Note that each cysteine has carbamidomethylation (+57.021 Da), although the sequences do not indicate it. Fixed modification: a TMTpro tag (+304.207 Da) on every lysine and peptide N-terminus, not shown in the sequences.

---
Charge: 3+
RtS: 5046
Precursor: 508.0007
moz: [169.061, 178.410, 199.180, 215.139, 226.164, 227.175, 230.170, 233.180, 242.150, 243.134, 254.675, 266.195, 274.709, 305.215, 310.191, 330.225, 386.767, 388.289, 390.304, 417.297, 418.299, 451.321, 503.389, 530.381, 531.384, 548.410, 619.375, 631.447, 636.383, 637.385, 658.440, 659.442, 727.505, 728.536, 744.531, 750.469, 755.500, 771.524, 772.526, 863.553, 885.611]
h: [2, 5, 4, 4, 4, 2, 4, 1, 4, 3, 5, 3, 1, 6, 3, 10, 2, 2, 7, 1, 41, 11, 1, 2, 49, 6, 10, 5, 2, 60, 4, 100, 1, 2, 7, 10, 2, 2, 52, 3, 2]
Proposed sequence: IIQLIEGK
Probability correct: 0.99
Not ruled out: none
PTMs: only the fixed ones
Formula: C58[13C]14H126N12[15N]4O18
Error: +1.0 ppm
Share of listed intensity explained: 89%
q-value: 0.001
Residues whose order the peaks leave open: none
Peak assignments: 199.18 is int. LI-CO; 215.14 is int. IE-CO; 226.16 is y1++; 227.18 is int. LI; 242.15 is int. IQ; 243.13 is int. IE; 254.68 is y2++; 305.22 is cleaved tag; 310.19 is y3-H2O++; 390.30 is a1; 418.30 is b1; 451.32 is y1; 503.39 is a2; 531.38 is b2; 619.38 is y3-H2O; 631.45 is a3; 637.39 is y3; 659.44 is b3; 744.53 is a4; 750.47 is y4; 755.50 is b4-NH3; 772.53 is b4; 863.55 is y5; 885.61 is b5

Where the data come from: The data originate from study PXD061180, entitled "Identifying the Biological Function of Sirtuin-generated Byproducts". The sample under study is from Homo sapiens. Sample details: strain: HCT116; material: cell lysate; extract: soluble fraction after 48-58 °C heat gradient; multiplexed treatments: water control, O-acetyl-ADP-ribose, ADP-ribose, nicotinamide, NAD, AMP (1 mM each). The peptides come from proteins digested with trypsin. Instrument and fragmentation method: Orbitrap Fusion Lumos, HCD.